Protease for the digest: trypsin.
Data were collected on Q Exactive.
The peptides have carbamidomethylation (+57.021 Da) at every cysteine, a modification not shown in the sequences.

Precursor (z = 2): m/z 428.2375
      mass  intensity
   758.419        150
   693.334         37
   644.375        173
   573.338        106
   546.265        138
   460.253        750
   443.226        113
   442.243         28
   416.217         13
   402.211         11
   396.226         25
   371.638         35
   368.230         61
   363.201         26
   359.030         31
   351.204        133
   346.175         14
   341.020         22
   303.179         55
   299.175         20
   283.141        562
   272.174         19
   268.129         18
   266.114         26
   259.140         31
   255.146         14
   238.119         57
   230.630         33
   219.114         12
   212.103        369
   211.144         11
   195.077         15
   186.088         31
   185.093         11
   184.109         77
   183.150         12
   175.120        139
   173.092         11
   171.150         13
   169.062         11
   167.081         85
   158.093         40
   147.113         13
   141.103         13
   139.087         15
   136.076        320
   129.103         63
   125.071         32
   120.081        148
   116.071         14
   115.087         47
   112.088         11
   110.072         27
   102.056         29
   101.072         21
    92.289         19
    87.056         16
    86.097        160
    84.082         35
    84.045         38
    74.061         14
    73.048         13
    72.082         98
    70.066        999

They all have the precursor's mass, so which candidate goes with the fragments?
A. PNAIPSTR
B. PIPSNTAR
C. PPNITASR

Select A (PNAIPSTR).

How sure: confident
Assigned peaks:
m/z 175.12: y1
m/z 363.20: y3
m/z 460.25: y4
m/z 230.63: y4 2+
m/z 573.34: y5
m/z 644.38: y6
m/z 758.42: y7
m/z 212.10: b2
m/z 283.14: b3
m/z 396.23: b4
m/z 158.09: y1-NH3
m/z 259.14: y2-NH3
m/z 346.18: y3-NH3
m/z 442.24: y4-H2O
m/z 443.23: y4-NH3
m/z 195.08: b2-NH3
m/z 266.11: b3-NH3
m/z 184.11: a2
m/z 255.15: a3
m/z 368.23: a4
m/z 167.08: PS-H2O internal
m/z 183.15: IP-CO internal
m/z 185.09: PS internal
m/z 186.09: NA internal
m/z 211.14: IP internal
m/z 299.18: NAI internal
m/z 70.07: immonium P
m/z 74.06: immonium T
m/z 86.10: immonium L/I
m/z 87.06: immonium N
m/z 112.09: immonium R-NH3